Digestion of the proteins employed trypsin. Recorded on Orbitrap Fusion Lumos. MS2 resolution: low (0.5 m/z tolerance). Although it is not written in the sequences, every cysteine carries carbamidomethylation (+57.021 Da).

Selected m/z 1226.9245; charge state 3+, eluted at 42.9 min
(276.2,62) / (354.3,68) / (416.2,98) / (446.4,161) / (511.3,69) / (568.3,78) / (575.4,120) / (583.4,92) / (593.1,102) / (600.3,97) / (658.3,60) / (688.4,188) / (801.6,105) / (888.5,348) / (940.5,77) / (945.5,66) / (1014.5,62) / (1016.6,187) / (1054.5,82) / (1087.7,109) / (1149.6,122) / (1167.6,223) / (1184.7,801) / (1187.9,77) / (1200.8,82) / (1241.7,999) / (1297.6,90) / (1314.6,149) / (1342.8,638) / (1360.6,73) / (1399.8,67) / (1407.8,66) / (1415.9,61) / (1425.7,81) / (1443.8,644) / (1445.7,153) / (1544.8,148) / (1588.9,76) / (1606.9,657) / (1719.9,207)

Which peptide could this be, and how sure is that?
EGNVAEGPGENIFMVNDGEIYTTGPAQSILEGITR - firm, 99%

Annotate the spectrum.
1241.7 y12, 1184.7 y11, 1606.9 y15, 1443.8 y14, 1342.8 y13, 888.5 y8, 1167.6 b12, 1719.9 y16, 688.4 y6, 1016.6 y9, 446.4 y4, 1445.7 b14, 1314.6 b13, 1544.8 b15, 1149.6 b12-H2O, 575.4 y5, 1087.7 y10, 801.6 y7, 593.1 y11^2, 600.3 b6, 583.4 b6-NH3, 1297.6 b13-NH3, 1054.5 b11, 1425.7 y26-H2O^2 or y14-H2O, 940.5 b10, 1588.9 y15-H2O, 276.2 y2

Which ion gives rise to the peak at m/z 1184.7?
The identity of the m/z 1184.7 peak is y11: the last 11 residues (PAQSILEGITR), charge 1+.

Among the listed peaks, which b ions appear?
b6, b10, b11, b12, b13, b14 and b15.

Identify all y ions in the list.
y2, y4, y5, y6, y7, y8, y9, y10, y11, y12, y13, y14, y15 and y16.